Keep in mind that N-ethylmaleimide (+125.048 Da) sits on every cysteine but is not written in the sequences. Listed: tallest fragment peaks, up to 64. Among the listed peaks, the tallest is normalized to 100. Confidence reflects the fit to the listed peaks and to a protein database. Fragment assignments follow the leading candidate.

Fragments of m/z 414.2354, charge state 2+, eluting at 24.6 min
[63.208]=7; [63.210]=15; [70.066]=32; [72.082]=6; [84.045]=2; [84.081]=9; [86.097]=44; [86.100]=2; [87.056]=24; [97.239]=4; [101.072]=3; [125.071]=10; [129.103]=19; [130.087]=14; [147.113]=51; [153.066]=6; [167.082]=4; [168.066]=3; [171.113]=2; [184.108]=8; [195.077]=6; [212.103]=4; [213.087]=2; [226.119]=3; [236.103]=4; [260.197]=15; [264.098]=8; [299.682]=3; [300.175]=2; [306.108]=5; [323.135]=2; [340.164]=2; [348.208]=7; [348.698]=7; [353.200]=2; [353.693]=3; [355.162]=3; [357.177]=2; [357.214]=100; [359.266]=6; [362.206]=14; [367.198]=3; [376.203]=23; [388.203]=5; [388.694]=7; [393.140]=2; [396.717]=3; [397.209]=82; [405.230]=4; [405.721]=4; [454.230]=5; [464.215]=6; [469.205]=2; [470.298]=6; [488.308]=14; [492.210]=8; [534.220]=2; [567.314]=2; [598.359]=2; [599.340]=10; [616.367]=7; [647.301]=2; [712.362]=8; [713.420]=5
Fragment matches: {"y1 +K": 147.113, "y2 +L": 260.197, "y3 +V": 359.266, "y4 +E": 488.308, "y5 +Q": 616.367, "y6 +P": 713.420, "y6++": 357.214, "b2 +NP": 212.103, "b3 +Q": 340.164, "b4 +E": 469.205, "y1-H2O": 129.103, "y1-NH3": 130.087, "y4-H2O": 470.298, "y5-H2O": 598.359, "y5-NH3": 599.340, "y5-H2O++": 299.682, "y5-NH3++": 300.175, "y6-H2O++": 348.208, "y6-NH3++": 348.698, "b2-NH3": 195.077, "b3-NH3": 323.135, "a1": 87.056, "a2": 184.108, "p-H2O++": 405.230, "p-NH3++": 405.721, "int. PQ": 226.119, "int. PQE": 355.162, "int. QEV": 357.177, "int. PQEV": 454.230, "int. PQEVL": 567.314, "Imm-P": 70.066, "Imm-V": 72.082, "Imm-E-H2O": 84.045, "Imm-K-NH3": 84.081, "Imm-L/I": 86.097, "Imm-Q": 101.072}
Interpretation: NPQEVLK, confident, 99%
Molecular formula: C36H62N10O12; Bond coverage: 6 of 6; Protein match: Stress-induced-phosphoprotein 1 (Stip1, Q9VPN5); Residues: 428-434; Observed mass: 826.456 Da; Stretches of unproven order: none

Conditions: Species: Drosophila melanogaster. Experimental condition: strain: S2R+; material: cells; silac mix: Hakai knockdown (heavy) vs lacZ control knockdown (light), forward. Peptides were produced with trypsin as the protease. MS2 spectra: HCD, acquired on Q Exactive Plus.